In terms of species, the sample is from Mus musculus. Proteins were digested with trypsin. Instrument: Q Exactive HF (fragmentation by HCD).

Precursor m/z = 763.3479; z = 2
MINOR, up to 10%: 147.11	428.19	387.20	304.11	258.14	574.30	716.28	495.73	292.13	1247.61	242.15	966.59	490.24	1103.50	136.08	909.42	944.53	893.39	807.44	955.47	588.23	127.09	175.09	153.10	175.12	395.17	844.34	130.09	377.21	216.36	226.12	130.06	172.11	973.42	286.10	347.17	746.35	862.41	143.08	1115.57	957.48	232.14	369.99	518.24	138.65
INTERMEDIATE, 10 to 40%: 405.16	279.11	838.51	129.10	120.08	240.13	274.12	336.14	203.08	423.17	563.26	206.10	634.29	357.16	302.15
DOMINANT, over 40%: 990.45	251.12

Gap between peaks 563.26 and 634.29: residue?
Difference 71.03, in line with alanine (A) (residue mass 71.04).

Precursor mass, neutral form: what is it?
Neutral mass: 1524.681 Da; formula: (m/z − 1.00728) × 2.

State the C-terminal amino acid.
K = lysine.

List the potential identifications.
1) MFGSIPMQAC[Carbamidomethyl]QQK	99%

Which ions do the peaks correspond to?
120.08 = immonium F | 129.10 = y1-H2O | 130.09 = y1-NH3 | 147.11 = y1 | 251.12 = a2 | 258.14 = y2-NH3 | 274.12 = int FGS-H2O | 279.11 = b2 | 292.13 = int FGS | 336.14 = b3 | 357.16 = int PMQ | 395.17 = a4 | 405.16 = b4-H2O | 423.17 = b4 | 428.19 = int PMQA | 495.73 = y8^2 | 518.24 = b5-H2O | 563.26 = y4 | 634.29 = y5 | 716.28 = int PMQAC[Carbamidomethyl]Q | 893.39 = y7 | 973.42 = y8-NH3 | 990.45 = y8

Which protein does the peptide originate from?
Zinc finger CCHC domain-containing protein 8 (Zcchc8, Q9CYA6), residues 386 to 398.

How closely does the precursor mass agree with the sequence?
m/z (calc) = 763.3516; error = -4.9 ppm.

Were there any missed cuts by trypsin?
No missed sites.